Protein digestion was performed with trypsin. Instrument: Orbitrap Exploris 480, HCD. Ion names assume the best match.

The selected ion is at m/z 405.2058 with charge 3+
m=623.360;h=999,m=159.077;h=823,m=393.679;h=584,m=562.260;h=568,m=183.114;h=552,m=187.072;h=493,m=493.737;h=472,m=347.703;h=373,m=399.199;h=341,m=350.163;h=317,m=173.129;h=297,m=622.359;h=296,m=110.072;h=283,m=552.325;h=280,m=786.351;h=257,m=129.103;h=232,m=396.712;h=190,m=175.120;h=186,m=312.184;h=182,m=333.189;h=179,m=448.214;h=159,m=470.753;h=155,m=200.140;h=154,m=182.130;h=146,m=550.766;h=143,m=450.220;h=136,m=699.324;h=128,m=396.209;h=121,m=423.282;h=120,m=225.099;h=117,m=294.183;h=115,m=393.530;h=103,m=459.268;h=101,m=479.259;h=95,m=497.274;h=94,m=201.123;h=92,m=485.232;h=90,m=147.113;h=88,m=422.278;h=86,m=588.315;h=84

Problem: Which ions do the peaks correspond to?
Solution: {"y7++": 393.679, "y5": 562.260, "y9++": 493.737, "precursor-H2O+++": 399.199, "y6++": 350.163, "immonium H": 110.072, "y7": 786.351, "y1": 175.120, "y3": 333.189, "y4": 448.214, "a2": 200.140, "y8++": 450.220, "y6": 699.324, "b5-H2O": 497.274}

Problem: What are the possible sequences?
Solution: QVSLSHNDSAR - near certain, 99%

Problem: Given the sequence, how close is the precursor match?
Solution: Using the theoretical m/z of 405.2022, one obtains an error of +8.9 ppm.